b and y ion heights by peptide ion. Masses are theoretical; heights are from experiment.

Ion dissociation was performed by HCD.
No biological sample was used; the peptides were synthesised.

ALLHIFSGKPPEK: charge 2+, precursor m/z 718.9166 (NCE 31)
1252.705   0.020 = y11
1139.621   0.120 = y10
1064.625   0.020 = b10
1002.562   0.320 = y9
967.572   0.130 = b9
889.478   0.570 = y8
839.477   0.020 = b8
782.456   0.040 = b7
742.409   0.160 = y7
695.424   0.090 = b6
683.398   0.030 = y12^2
655.377   0.100 = y6
645.864   0.050 = b12^2
626.856   0.130 = y11^2
598.356   0.020 = y5
581.343   0.020 = b11^2
570.314   0.390 = y10^2
548.355   0.310 = b5
532.816   0.030 = b10^2
470.261   1.000 = y4
435.271   0.530 = b4
373.208   0.150 = y3
298.213   0.030 = b3
276.155   0.030 = y2
185.128   0.120 = b2
147.113   0.060 = y1

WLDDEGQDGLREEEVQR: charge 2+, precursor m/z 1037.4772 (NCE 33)
1899.836   0.040 = b16
1672.708   0.050 = b14
1543.666   0.040 = b13
1414.623   0.020 = b12
1285.581   0.020 = b11
1115.580   0.290 = y9
959.374   0.140 = b8
944.438   0.030 = y16^2
887.896   0.110 = y15^2
844.347   0.010 = b7
830.382   0.730 = y14^2
789.374   0.100 = y6
772.869   0.940 = y13^2
708.347   0.400 = y12^2
679.837   0.020 = y11^2
660.331   0.100 = y5
659.267   0.040 = b5
615.807   0.020 = y10^2
558.294   1.000 = y9^2
531.289   0.160 = y4
530.225   0.040 = b4
415.198   0.020 = b3
402.246   0.200 = y3
303.178   0.070 = y2
300.171   0.070 = b2
175.119   0.380 = y1

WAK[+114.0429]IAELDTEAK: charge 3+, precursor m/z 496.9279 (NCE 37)
989.515   0.120 = y9
876.431   0.270 = y8
813.425   0.090 = b6
805.394   0.280 = y7
684.383   0.060 = b5
676.351   0.600 = y6
613.346   0.120 = b4
563.267   1.000 = y5
500.262   0.370 = b3
448.240   0.610 = y4
347.193   0.190 = y3
258.124   0.160 = b2
250.634   0.030 = b3^2
218.150   0.800 = y2
147.113   0.430 = y1

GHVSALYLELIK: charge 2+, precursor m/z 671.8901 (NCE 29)
1196.667   0.040 = b11
1148.693   0.430 = y10
1083.583   0.090 = b10
1049.624   0.630 = y9
970.499   0.120 = b9
962.592   0.120 = y8
891.555   0.110 = y7
841.457   0.040 = b8
778.471   0.110 = y6
728.373   0.070 = b7
643.379   0.110 = y11^2
615.408   0.060 = y5
565.309   0.110 = b6
542.295   0.020 = b10^2
502.324   0.040 = y4
485.753   0.040 = b9^2
452.225   0.050 = b5
421.232   0.040 = b8^2
381.188   0.080 = b4
373.281   0.070 = y3
294.156   0.530 = b3
260.197   0.100 = y2
195.088   1.000 = b2
147.113   0.160 = y1

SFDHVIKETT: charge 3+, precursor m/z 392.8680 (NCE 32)
827.462   0.065 = y7
699.346   0.065 = b6
690.403   0.290 = y6
591.335   0.484 = y5
586.262   0.258 = b5
545.282   0.129 = y9^2
487.194   0.355 = b4
478.251   0.742 = y4
471.748   0.355 = y8^2
414.235   0.516 = y7^2
345.705   0.097 = y6^2
244.100   0.032 = b4^2
235.108   0.258 = b2
221.113   0.387 = y2
120.066   1.000 = y1